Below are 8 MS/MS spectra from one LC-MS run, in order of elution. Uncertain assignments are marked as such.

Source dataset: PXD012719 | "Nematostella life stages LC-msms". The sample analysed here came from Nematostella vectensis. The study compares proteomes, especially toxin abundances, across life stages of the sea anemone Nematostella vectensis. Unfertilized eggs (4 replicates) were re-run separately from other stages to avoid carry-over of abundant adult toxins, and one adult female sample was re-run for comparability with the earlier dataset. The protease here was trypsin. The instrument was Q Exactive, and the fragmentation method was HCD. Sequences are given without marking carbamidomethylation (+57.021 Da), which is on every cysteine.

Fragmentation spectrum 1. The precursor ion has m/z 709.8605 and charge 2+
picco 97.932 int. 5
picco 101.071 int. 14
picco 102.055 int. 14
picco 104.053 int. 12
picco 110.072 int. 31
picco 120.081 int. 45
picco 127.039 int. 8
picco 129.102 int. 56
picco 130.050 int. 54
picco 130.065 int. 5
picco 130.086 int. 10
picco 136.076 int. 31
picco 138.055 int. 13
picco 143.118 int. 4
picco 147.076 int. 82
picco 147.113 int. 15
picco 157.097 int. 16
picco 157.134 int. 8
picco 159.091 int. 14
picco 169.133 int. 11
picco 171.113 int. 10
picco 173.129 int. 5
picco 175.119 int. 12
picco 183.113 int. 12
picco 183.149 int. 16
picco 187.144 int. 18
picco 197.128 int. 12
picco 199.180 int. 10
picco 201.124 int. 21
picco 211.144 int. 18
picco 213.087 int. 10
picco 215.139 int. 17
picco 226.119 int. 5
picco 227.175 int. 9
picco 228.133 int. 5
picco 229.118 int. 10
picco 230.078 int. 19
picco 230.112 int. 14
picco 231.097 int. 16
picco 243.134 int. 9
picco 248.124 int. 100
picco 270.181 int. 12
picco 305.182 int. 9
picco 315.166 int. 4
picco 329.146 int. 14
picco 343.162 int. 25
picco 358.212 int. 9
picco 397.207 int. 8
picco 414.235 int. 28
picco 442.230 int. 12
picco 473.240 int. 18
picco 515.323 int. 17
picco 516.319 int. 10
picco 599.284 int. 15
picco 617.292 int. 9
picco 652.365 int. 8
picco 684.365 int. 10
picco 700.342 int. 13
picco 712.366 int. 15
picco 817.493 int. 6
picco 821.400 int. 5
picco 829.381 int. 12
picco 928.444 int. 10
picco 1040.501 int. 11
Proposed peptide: VNN[Deamidated]IPIFDGSITQ (prob. 0.45); or VN[Deamidated]NIPIFDGSITQ (prob. 0.40)
Neutral mass: 1417.706 Da
Fragment annotation for the first candidate:
147.08: y1
248.12: y2
329.15: b3
442.23: b4
652.37: b6
130.05: y1-NH3
230.11: y2-H2O
231.10: y2-NH3
1040.50: b10-H2O
414.24: a4
343.16: internal NN[Deamidated]I
358.21: internal PIF
473.24: internal PIFD
617.29: internal PIFDGS
101.07: immonium Q
120.08: immonium F

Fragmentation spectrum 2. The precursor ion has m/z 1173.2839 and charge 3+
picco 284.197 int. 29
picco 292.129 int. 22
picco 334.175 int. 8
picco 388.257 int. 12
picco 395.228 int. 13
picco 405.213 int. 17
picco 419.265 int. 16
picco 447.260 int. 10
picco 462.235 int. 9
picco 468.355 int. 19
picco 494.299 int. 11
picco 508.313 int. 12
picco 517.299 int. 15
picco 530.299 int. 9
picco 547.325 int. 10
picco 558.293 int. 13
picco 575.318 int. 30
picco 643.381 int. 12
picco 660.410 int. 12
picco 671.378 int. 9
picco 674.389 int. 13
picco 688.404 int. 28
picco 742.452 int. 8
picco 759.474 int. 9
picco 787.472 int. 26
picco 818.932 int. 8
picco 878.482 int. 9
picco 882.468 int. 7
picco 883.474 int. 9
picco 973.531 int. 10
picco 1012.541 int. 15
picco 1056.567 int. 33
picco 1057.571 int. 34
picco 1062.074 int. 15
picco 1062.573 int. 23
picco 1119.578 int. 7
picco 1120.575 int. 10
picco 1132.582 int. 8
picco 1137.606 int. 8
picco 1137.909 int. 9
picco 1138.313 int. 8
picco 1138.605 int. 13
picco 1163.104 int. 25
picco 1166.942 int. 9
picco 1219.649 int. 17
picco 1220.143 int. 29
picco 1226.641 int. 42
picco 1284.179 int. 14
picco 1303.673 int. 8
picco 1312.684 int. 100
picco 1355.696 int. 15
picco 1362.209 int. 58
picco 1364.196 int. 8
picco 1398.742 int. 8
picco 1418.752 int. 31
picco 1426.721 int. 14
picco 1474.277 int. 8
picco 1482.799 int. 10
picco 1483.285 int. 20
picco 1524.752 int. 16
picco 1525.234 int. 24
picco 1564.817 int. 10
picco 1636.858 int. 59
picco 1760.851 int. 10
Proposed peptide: MWLERYPEAFVENPLIANELSTLLLPM[Oxidation]RR (prob. 0.60)
Neutral mass: 3516.830 Da
Fragment annotation:
575.32: y4
688.40: y5
508.31: y8 2+
671.38: y5-NH3

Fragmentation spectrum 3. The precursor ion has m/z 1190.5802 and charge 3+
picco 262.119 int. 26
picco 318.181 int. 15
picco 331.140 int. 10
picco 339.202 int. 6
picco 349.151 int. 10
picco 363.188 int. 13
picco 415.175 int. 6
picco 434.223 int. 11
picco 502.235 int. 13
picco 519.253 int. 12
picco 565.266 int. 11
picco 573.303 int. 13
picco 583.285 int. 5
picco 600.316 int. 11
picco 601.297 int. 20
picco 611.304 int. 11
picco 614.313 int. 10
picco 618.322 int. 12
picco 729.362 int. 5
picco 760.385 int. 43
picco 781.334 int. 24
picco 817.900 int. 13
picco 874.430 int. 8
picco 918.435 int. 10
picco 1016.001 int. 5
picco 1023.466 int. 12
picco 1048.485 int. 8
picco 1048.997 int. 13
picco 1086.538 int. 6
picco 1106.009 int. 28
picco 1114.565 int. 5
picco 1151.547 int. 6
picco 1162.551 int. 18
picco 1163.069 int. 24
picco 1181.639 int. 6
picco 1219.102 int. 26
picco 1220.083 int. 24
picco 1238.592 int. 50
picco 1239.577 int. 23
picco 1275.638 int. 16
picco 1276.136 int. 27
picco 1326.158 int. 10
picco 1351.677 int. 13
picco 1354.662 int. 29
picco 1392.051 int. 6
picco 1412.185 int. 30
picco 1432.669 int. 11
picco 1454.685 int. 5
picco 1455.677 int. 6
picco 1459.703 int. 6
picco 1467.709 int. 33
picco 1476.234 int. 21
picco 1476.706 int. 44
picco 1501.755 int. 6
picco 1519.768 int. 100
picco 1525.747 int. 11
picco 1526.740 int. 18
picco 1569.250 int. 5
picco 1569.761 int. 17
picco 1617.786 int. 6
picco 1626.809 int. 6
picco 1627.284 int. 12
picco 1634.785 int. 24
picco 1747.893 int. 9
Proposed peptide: GLFNSVQDGTLLIDCSTIDPALSKEISEMASEK at M+1 (prob. 0.85)
Intensity explained: 75%
Neutral mass: 3568.719 Da (M+1 peak)
Fragment annotation:
363.19: y3
434.22: y4
565.27: y5
781.33: y7
1023.47: y9
1151.55: y10
1238.59: y11
1351.68: y12
1519.77: y14
760.39: y14 2+
1634.79: y15
817.90: y15 2+
1747.89: y16
874.43: y16 2+
1048.49: y19 2+
1106.01: y20 2+
1162.55: y21 2+
1219.10: y22 2+
1275.64: y23 2+
1326.16: y24 2+
1354.66: y25 2+
1412.19: y26 2+
1476.23: y27 2+
1525.75: y28 2+
1569.25: y29 2+
318.18: b3
519.25: b5
618.32: b6
918.44: b9
1501.76: y14-H2O
1617.79: y15-NH3
1467.71: y27-NH3 2+
502.24: b5-NH3
600.32: b6-H2O
601.30: b6-NH3
729.36: b7-NH3
1114.57: b11-H2O
262.12: internal FN
331.14: internal FNS-H2O
349.15: internal FNS
1276.14: y23 2+ 13C
1569.76: y29 2+ 13C

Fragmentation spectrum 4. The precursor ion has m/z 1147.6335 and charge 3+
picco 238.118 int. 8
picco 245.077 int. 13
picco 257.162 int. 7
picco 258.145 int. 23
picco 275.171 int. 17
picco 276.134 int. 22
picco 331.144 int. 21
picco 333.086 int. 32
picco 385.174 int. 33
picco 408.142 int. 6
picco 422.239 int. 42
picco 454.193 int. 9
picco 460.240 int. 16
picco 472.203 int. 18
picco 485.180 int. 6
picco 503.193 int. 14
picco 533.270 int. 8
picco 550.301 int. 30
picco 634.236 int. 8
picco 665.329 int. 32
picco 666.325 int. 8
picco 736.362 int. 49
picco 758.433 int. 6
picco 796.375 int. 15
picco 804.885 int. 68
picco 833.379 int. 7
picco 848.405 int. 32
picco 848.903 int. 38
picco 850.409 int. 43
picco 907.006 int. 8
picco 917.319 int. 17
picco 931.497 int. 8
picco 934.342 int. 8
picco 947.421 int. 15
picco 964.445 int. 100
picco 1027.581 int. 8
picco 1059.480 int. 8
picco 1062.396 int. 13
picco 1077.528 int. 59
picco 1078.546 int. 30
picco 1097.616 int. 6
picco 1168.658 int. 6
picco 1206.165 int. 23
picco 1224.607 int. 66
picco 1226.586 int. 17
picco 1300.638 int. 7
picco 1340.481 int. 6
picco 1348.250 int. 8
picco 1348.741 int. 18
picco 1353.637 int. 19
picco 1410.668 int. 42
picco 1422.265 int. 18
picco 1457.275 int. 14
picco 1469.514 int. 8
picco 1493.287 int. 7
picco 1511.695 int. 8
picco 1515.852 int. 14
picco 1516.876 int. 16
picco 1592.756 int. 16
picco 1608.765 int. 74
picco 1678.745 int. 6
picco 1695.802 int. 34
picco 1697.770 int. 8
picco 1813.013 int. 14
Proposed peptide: TLIQAAFADVAAVDGLAPTVPLHAPVVIGTAPSEK at M+1 (prob. 0.90)
Intensity explained: 11%
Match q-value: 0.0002
Neutral mass: 3439.879 Da (M+1 peak)
Fragment annotation:
460.24: y4
1097.62: y11
1168.66: y12
1515.85: y15
758.43: y15 2+
1813.01: y18
907.01: y18 2+
1027.58: y21 2+
1348.25: y28 2+
1457.28: y30 2+
931.50: b9
258.15: y2-H2O
1348.74: y28 2+ 13C

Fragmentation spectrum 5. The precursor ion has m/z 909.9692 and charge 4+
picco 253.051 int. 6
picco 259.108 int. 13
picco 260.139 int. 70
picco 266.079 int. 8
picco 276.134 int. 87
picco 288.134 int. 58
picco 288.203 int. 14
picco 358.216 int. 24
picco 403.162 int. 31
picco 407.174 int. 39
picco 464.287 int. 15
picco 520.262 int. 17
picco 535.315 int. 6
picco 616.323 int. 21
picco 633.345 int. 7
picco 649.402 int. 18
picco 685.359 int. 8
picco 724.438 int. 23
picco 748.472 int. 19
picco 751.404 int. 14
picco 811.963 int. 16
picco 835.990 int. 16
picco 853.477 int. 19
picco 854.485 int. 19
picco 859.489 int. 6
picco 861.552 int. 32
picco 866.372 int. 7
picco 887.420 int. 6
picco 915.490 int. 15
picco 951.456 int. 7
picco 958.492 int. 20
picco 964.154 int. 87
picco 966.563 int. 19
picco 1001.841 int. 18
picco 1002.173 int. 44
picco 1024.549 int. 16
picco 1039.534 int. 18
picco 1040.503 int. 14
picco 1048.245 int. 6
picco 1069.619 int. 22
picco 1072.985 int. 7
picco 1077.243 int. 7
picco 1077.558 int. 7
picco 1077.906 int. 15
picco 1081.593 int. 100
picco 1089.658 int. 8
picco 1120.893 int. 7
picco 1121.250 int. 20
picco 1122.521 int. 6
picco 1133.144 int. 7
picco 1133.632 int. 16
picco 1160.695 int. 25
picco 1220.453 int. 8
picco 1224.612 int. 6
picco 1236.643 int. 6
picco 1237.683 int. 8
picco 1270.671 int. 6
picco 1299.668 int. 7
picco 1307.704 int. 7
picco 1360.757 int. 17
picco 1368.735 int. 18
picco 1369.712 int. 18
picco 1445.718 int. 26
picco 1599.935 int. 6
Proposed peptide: FQMILLPQCGHCVHEDAPDKVAEVIVTFLLR at M+1 (prob. 0.90)
Intensity explained: 44%
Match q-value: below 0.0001
Neutral mass: 3635.848 Da (M+1 peak)
Fragment annotation:
288.20: y2
649.40: y5
748.47: y6
861.55: y7
1089.66: y9
1160.70: y10
1599.94: y14
835.99: y15 2+
1445.72: y25 2+
964.15: y25 3+
1001.84: y26 3+
1039.53: y27 3+
1077.24: y28 3+
1120.89: y29 3+
276.13: b2
407.17: b3
520.26: b4
633.35: b5
259.11: b2-NH3
616.32: b5-NH3
358.22: internal MIL
1002.17: y26 3+ 13C

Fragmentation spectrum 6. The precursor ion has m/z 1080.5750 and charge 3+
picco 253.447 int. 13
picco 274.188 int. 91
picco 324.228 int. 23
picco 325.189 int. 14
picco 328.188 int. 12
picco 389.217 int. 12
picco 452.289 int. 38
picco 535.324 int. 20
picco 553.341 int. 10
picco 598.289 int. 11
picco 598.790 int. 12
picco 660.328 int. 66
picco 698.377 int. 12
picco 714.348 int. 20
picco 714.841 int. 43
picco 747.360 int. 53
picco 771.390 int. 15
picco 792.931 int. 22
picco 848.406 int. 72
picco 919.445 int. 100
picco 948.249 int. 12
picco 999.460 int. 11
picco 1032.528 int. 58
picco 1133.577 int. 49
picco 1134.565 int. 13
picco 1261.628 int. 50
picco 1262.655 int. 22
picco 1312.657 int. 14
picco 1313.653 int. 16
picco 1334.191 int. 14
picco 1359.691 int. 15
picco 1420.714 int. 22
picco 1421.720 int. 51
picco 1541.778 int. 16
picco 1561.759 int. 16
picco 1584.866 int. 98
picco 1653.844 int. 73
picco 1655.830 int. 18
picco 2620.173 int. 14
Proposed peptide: KWEGNPADTTLVDLLPLLQTIATSGVDDVR at M+2 (prob. 0.90)
Intensity explained: 73%
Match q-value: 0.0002
Neutral mass: 3238.703 Da (M+2 peak)
Fragment annotation:
274.19: y2
389.22: y3
660.33: y6
747.36: y7
848.41: y8
919.45: y9
1032.53: y10
1133.58: y11
1261.63: y12
1584.87: y15
792.93: y15 2+
999.46: b9
1312.66: b12
714.35: b13 2+
1653.84: b15
598.29: b11-H2O 2+
598.79: b11-NH3 2+
324.23: internal LLP
328.19: internal LVD
452.29: internal PLLQ
1313.65: b12 13C

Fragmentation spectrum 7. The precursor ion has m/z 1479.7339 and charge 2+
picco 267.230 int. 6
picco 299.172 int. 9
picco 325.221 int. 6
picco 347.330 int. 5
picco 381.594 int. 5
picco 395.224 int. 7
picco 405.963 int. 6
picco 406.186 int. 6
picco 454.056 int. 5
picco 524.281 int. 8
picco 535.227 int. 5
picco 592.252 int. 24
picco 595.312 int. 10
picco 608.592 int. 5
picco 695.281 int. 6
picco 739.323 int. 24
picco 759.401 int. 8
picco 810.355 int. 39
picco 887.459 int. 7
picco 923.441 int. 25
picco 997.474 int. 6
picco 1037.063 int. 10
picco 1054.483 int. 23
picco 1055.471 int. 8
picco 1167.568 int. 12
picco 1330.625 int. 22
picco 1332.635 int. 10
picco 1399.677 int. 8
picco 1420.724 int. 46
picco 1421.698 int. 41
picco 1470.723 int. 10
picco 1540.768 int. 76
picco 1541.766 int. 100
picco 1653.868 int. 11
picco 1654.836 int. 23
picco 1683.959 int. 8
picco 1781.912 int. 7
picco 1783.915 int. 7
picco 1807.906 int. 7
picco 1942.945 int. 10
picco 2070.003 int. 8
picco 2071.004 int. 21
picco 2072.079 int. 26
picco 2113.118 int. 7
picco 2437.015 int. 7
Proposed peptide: QAVLEAFQQCQLPLYLMLAFGEACR at M+2 (prob. 0.98)
Intensity explained: 63%
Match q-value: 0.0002
Neutral mass: 2957.453 Da (M+2 peak)
Fragment annotation:
406.19: y3
535.23: y4
592.25: y5
739.32: y6
810.36: y7
923.44: y8
1054.48: y9
1167.57: y10
1330.63: y11
1540.77: y13
1653.87: y14
1781.91: y15
2070.00: y17
299.17: b3
759.40: b7
887.46: b8
395.22: b4-NH3
524.28: b5-NH3
595.31: b6-NH3
1399.68: b12-NH3
1541.77: y13 13C
2071.00: y17 13C

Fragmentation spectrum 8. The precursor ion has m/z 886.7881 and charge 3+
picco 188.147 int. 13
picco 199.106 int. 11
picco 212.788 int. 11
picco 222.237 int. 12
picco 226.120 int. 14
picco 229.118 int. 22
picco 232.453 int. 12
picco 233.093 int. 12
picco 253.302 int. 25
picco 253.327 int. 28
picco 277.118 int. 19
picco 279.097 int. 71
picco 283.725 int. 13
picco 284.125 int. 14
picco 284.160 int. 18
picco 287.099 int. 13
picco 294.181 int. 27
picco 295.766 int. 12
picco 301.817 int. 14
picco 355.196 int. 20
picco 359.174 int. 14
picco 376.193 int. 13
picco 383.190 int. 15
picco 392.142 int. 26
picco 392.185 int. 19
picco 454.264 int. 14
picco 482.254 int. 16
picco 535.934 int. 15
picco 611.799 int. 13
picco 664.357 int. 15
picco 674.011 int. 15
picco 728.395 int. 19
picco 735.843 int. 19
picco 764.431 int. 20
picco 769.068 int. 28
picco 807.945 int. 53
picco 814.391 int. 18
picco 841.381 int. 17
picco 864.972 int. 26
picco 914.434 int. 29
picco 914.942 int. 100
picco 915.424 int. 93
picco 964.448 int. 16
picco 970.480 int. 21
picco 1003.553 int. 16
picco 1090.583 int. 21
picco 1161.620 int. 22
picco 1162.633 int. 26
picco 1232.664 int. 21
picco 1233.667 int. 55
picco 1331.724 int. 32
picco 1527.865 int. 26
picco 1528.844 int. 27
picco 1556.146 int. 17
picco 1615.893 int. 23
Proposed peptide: YDIFEDFISPVVAASTFLHTAVSK at M+1 (prob. 0.90)
Intensity explained: 33%
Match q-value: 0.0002
Neutral mass: 2657.342 Da (M+1 peak)
Fragment annotation:
1003.55: y9
1090.58: y10
1161.62: y11
1232.66: y12
1331.72: y13
1527.87: y15
764.43: y15 2+
807.95: y16 2+
279.10: b2
392.19: b3
284.16: internal SPV
392.14: internal FED
1162.63: y11 13C
1233.67: y12 13C